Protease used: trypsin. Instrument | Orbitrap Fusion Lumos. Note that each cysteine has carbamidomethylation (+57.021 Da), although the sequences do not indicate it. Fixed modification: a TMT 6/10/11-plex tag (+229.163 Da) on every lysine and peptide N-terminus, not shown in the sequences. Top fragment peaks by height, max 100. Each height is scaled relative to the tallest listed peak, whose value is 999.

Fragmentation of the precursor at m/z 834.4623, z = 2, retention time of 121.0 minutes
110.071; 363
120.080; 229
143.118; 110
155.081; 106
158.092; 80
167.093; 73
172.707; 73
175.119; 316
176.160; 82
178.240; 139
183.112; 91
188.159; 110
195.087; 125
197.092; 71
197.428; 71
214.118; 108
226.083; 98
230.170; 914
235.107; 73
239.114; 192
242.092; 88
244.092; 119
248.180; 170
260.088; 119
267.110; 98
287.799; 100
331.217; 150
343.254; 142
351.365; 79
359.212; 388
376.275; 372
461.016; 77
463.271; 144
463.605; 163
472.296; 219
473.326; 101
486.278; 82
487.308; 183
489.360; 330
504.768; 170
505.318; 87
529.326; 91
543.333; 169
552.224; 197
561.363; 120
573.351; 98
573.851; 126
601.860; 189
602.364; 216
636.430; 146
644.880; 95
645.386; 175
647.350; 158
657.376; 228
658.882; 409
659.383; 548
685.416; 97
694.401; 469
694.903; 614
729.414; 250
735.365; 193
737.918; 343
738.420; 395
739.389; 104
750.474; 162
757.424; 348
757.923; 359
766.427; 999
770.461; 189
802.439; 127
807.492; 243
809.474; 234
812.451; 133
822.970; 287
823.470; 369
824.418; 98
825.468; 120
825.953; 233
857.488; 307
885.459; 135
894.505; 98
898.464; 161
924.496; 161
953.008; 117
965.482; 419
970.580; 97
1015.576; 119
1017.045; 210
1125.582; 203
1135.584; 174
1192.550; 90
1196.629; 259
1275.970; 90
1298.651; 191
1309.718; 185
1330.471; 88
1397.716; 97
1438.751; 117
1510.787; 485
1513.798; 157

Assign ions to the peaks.
  175.119 y1
  898.464 y8
  1125.582 y10
  1196.629 y11
  1309.718 y12
  359.212 b1
  472.296 b2
  543.333 b3
  657.376 b4
  770.461 b5
  857.488 b6
  970.580 b7
  158.092 y1-NH3
  331.217 a1
  825.953 prec-NH3++
  120.080 immonium F
  230.170 cleaved tag

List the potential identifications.
EIANISITSFSTR
Confidence: 0.99

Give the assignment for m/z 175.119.
Ion y1 is the peak at m/z 175.119: the last residue (R), charge 1+.